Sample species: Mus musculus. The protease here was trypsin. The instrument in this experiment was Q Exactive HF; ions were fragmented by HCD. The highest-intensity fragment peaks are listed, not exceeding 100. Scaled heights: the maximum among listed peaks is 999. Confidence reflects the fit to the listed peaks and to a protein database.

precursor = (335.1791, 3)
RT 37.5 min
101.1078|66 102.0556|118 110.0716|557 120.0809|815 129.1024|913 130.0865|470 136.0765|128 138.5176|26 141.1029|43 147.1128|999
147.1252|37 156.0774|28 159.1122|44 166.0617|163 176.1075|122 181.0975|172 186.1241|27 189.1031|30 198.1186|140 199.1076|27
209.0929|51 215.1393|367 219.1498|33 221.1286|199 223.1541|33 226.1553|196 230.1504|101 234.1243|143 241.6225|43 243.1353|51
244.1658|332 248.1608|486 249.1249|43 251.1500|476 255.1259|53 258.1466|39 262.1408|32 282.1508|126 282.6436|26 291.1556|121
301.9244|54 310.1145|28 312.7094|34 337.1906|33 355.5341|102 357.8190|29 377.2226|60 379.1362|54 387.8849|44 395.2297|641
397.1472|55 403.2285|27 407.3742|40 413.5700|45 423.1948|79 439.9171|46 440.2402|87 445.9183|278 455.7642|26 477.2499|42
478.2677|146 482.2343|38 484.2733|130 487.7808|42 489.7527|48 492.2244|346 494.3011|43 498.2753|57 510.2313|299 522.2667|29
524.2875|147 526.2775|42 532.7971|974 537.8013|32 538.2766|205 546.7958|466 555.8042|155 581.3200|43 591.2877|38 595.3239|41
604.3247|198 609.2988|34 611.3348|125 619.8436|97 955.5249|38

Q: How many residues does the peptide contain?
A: 9 residues long.

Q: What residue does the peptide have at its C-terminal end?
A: The residue is lysine (K).

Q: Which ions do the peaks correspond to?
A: 147.1128 is y1 +K; 248.1608 is y2 +T; 395.2297 is y3 +F; 198.1186 is y3++; 494.3011 is y4 +V; 251.1500 is b2 +IH; 423.1948 is b4 +N(deam)G; 510.2313 is b5 +S; 609.2988 is b6 +V; 129.1024 is y1-H2O; 130.0865 is y1-NH3; 230.1504 is y2-H2O; 377.2226 is y3-H2O; 492.2244 is b5-H2O; 591.2877 is b6-H2O; 223.1541 is a2; 482.2343 is a5; 221.1286 is int(FT-CO); 249.1249 is int(FT); 310.1145 is int(HN(deam)G); 397.1472 is int(HN(deam)GS); 101.1078 is imm(K); 110.0716 is imm(H); 120.0809 is imm(F)

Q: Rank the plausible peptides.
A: IHN(deam)GSVFTK
Chance of being right: 95%

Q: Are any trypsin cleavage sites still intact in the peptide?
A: No, none.

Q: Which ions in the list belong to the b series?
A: b2, b4, b5 and b6.

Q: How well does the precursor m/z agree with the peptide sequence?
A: Expected m/z 335.1784; deviation +2.0 ppm.

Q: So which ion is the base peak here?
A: That peak, m/z 147.1128, is y1: the last residue (K), charge 1+.